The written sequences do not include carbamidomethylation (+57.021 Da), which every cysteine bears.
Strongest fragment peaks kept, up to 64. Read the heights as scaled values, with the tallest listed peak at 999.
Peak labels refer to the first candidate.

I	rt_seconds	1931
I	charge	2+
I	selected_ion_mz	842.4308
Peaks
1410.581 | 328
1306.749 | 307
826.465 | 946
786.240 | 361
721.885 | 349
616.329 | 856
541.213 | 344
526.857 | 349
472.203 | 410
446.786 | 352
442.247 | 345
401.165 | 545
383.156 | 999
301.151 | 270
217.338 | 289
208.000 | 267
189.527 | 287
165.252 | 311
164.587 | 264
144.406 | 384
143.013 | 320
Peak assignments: 383.156 [b4-H2O]; 401.165 [b4]; 472.203 [b5]; 616.329 [y6]; 826.465 [y8]
Rank 1: (ac)-AETGAGGSGKPLPTAAEK
Posterior probability: 60%
Alternatives: something else (40%)

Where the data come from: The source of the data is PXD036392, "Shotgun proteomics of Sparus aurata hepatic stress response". Organism: Sparus aurata. Protease used: trypsin. The data come from Q Exactive.